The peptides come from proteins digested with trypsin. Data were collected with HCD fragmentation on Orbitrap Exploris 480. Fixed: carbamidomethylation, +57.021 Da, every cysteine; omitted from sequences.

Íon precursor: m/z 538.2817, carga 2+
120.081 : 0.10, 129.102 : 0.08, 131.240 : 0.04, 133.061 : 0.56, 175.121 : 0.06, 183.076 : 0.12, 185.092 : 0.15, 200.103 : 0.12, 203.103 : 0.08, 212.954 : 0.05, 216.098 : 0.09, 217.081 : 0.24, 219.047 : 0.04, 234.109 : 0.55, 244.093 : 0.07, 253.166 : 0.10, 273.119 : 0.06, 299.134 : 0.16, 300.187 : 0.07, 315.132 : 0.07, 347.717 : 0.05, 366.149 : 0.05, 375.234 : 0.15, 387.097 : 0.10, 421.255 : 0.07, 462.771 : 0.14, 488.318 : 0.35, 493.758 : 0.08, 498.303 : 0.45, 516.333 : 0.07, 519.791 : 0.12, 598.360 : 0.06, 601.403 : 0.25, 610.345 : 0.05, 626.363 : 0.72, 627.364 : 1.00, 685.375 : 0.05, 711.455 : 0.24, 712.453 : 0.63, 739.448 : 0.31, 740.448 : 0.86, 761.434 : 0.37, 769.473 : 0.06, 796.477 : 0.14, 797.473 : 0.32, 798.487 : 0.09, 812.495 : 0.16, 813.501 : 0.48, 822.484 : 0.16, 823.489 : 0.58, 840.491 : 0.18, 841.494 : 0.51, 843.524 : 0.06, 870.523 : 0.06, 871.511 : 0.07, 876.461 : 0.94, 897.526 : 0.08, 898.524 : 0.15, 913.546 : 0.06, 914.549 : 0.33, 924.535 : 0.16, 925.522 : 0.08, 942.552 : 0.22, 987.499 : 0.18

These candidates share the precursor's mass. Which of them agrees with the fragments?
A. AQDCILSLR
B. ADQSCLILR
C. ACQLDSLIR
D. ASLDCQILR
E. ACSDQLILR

A, peptide AQDCILSLR.

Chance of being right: 99%
Identified fragments:
y1	175.121
b2-NH3	183.076
b2	200.103
b3	315.132
y3	375.234
y4	488.318
y8-H2O^2	493.758
y5	601.403
y6	761.434
y7	876.461
y8-NH3	987.499